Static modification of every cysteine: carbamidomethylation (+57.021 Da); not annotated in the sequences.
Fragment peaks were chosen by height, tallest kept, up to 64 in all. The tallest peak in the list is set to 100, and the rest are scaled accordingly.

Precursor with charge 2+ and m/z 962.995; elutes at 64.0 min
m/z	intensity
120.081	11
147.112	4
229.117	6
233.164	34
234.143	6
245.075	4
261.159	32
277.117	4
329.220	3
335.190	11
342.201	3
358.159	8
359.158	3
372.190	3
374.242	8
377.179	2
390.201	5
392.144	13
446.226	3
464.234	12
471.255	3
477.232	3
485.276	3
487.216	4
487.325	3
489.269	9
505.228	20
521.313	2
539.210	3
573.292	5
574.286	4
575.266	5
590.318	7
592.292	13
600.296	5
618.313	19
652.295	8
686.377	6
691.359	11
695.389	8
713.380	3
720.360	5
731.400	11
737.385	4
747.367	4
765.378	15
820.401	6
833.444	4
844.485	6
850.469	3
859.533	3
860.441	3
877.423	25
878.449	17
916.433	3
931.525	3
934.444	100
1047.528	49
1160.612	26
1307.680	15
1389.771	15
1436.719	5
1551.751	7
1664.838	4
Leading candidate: FILDEFLLGGEVQETSK (prob. 99%)
Modified residues: none | Molecular formula: C88H137N19O29 | Calculated mass: 1923.9830 Da | Share of listed intensity explained: 81% | Bond coverage: 15 of 16 | Protein match: AP-1 complex subunit sigma-2 (AP1S2, P56377) | Order taken from the database: F1-I2
Annotation:
- 934.444: y9
- 1047.528: y10
- 233.164: a2
- 261.159: b2
- 1160.612: y11
- 877.423: y8
- 505.228: LDEF internal
- 618.313: b5
- 765.378: b6
- 1307.680: y12
- 392.144: DEF internal
- 592.292: y5
- 464.234: y4
- 691.359: y6
- 335.190: y3
- 120.081: Imm-F
- 489.269: b4
- 358.159: LDE internal
- 374.242: b3
- 1551.751: y14
- 590.318: a5
- 820.401: y7
- 234.143: y2
- 229.117: LD internal
- 575.266: y5-NH3
- 390.201: EFL internal
- 1436.719: y13
- 600.296: b5-H2O
- 737.385: a6
- 574.286: y5-H2O
- 1664.838: y15
- 277.117: EF internal
- 747.367: b6-H2O
- 245.075: DE internal
- 147.112: y1
- 916.433: y9-H2O
- 342.201: ILD internal
- 372.190: EFL-H2O internal
- 446.226: y4-H2O
- 359.158: QET internal
- 471.255: b4-H2O

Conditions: Species sampled: Homo sapiens. Dissociation method: HCD.